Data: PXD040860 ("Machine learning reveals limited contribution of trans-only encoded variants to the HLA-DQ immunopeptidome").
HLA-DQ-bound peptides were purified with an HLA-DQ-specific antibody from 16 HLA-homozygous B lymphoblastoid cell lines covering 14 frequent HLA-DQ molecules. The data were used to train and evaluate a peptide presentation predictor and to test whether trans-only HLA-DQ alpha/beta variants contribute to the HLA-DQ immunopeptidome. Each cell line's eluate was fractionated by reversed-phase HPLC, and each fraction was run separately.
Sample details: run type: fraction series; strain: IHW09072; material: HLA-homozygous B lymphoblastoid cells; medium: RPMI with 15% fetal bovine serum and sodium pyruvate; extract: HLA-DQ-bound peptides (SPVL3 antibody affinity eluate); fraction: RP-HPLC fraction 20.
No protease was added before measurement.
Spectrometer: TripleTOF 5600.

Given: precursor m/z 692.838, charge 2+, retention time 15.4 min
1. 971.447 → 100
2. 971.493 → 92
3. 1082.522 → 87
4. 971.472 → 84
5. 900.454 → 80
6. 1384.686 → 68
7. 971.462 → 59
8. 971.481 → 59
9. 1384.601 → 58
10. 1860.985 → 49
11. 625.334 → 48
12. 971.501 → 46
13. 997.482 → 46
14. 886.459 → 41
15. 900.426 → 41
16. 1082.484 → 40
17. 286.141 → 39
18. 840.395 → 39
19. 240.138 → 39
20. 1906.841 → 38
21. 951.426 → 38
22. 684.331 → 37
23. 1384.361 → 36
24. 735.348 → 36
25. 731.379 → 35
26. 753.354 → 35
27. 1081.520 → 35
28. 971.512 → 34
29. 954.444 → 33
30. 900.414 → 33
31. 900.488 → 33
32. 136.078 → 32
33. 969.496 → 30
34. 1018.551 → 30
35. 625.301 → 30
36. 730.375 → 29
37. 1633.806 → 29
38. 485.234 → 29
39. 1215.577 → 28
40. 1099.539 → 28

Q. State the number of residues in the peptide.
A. The peptide has 14 residues.

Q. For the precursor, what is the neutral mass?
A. A neutral mass of 1383.661 Da follows from (m/z − 1.00728) × 2.

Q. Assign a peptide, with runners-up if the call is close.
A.
#1 GDLQAFQGHGAGNL	99%

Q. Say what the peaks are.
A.
* 625.301 = y7
* 753.354 = y8
* 900.426 = y9
* 971.472 = y10
* 1099.539 = y11
* 286.141 = b3
* 485.234 = b5
* 954.444 = b9
* 1082.484 = b11
* 684.331 = p-NH3(2+)

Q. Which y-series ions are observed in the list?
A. y7, y8, y9, y10 and y11.

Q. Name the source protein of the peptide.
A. Amino acid transporter heavy chain SLC3A2 (SLC3A2, P08195), residues 228 to 241.

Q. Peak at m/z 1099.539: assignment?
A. The peak at m/z 1099.539 is assigned to y11, which represents the last 11 residues (QAFQGHGAGNL), charge 1+.

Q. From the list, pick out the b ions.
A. b3, b5, b9 and b11.